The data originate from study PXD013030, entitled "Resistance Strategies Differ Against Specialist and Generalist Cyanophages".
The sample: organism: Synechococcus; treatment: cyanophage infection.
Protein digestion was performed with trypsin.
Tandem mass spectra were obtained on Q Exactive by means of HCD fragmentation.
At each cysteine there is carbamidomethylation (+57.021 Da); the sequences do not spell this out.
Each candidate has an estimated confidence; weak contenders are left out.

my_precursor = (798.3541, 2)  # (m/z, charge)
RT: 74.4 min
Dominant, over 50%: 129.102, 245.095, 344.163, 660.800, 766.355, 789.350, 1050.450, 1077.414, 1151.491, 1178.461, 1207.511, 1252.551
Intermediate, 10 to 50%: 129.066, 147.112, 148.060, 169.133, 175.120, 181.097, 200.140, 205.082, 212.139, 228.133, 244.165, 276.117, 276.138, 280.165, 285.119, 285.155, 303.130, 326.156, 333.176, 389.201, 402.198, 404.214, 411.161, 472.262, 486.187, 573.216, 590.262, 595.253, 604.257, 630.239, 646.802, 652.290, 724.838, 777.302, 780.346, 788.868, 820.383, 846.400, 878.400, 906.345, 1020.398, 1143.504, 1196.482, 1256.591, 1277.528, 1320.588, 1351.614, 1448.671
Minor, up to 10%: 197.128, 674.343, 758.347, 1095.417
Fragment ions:
344.163 → int. MP[+15.9949]V
1207.511 → b_11
660.800 → b_12++
789.350 → prec-H2O++
205.082 → y_2
1320.588 → b_12
148.060 → y_1
472.262 → b_4
604.257 → b_11++
276.117 → y_3
595.253 → b_11-H2O++
724.838 → b_14++
846.400 → b_8
389.201 → y_4
652.290 → b_12-NH3++
1448.671 → b_14
674.343 → b_6
Plausible peptides:
1) KMP[+15.9949]VTTGDCSNIAGE, 90%
2) KM[+15.9949]PVTTGDCSNIAGE, 10%
Localization is not certain.
Calculated monoisotopic mass: 1594.6967 Da
Precursor mass error: -1.9 ppm
Neutral mass: 1594.694 Da
Termini: one end was not made by the enzyme